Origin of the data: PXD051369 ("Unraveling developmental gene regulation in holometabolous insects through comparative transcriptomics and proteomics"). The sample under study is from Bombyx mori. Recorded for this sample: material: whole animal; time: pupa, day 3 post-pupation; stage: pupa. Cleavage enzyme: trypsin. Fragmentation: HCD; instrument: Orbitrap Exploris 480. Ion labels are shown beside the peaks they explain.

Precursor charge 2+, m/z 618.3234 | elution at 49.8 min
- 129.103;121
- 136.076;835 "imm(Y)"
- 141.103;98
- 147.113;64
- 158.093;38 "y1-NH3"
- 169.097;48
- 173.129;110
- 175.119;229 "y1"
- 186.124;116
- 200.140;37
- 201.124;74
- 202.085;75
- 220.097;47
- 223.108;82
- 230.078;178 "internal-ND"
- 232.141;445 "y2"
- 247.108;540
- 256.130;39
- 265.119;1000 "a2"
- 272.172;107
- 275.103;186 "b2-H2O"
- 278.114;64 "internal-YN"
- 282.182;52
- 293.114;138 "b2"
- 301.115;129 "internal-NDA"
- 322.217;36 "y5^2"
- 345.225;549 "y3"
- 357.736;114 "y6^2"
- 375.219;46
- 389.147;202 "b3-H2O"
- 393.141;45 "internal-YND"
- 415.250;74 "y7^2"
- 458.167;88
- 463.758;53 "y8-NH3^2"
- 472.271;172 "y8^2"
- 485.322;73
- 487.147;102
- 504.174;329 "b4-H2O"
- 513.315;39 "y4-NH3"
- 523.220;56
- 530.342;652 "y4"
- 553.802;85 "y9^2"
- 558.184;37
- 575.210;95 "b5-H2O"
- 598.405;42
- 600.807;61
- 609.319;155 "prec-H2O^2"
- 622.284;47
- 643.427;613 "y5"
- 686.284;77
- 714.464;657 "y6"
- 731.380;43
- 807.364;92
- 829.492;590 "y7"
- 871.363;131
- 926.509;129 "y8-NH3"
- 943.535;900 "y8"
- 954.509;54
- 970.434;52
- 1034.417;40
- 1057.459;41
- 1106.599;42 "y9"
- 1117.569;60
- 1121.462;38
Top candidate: EYNDALK[Carbamidomethyl]LGR, 90%
Chemical formula: C53H86N16O18
Share of listed intensity explained: 76%
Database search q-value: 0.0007
Source protein: Low molecular mass lipoprotein 4 (LP4, Q00801)
Position in protein: 223-232
Organism: Bombyx mori